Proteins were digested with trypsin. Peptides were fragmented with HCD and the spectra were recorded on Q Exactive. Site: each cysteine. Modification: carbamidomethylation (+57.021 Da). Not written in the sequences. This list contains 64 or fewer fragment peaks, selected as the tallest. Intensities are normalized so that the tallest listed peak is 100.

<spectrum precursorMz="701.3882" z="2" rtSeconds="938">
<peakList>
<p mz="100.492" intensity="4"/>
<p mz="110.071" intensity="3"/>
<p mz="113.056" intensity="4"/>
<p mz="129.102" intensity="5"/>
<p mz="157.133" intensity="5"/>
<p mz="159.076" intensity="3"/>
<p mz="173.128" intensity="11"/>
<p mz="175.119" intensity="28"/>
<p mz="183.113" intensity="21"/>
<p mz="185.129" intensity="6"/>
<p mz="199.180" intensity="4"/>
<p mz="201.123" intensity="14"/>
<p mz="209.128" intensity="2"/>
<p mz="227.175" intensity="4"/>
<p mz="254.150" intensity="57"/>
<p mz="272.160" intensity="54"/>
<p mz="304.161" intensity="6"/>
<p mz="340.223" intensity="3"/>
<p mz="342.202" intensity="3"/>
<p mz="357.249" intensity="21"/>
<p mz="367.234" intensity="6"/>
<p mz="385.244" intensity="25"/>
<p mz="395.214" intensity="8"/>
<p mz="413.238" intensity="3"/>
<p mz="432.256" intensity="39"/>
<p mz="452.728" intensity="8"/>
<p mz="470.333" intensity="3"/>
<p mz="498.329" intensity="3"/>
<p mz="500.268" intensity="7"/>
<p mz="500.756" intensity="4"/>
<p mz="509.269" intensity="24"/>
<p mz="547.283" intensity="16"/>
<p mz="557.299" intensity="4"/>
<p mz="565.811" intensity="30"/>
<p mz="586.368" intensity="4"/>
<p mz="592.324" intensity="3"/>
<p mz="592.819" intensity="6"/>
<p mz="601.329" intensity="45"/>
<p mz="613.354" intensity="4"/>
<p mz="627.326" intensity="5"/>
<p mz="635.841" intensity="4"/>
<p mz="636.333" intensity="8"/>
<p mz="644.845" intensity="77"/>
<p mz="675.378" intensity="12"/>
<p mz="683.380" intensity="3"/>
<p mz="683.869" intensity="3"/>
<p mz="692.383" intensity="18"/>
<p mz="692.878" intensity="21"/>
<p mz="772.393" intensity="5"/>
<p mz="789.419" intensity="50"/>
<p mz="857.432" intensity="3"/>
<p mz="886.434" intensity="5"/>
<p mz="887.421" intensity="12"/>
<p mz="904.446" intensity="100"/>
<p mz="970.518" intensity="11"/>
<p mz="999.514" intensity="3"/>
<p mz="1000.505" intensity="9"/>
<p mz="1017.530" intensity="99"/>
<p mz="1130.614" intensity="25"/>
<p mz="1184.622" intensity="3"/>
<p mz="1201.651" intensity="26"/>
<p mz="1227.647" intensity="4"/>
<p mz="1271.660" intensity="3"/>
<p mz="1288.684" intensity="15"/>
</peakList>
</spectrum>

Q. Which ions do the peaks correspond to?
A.
mz,ion
175.119,y1
304.161,y2
432.256,y3
547.283,y4
675.378,y5
789.419,y6
395.214,y6²⁺
904.446,y7
452.728,y7²⁺
1017.530,y8
509.269,y8²⁺
1130.614,y9
565.811,y9²⁺
1201.651,y10
601.329,y10²⁺
1288.684,y11
644.845,y11²⁺
201.123,b2
272.160,b3
385.244,b4
498.329,b5
613.354,b6
970.518,b9
1227.647,b11
772.393,y6-NH3
886.434,y7-H2O
887.421,y7-NH3
999.514,y8-H2O
1000.505,y8-NH3
500.268,y8-H2O²⁺
500.756,y8-NH3²⁺
557.299,y9-NH3²⁺
1184.622,y10-NH3
592.324,y10-H2O²⁺
592.819,y10-NH3²⁺
1271.660,y11-NH3
635.841,y11-H2O²⁺
636.333,y11-NH3²⁺
183.113,b2-H2O
254.150,b3-H2O
367.234,b4-H2O
173.128,a2
357.249,a4
470.333,a5
692.383,p-H2O²⁺
692.878,p-NH3²⁺
157.133,int(AL-CO)
159.076,int(SA)
185.129,int(AL)
199.180,int(LL-CO)
227.175,int(LL)
342.202,int(LLD)
413.238,int(ALLD)

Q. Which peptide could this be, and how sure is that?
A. ISALLDNKDKER
Estimated confidence: almost certain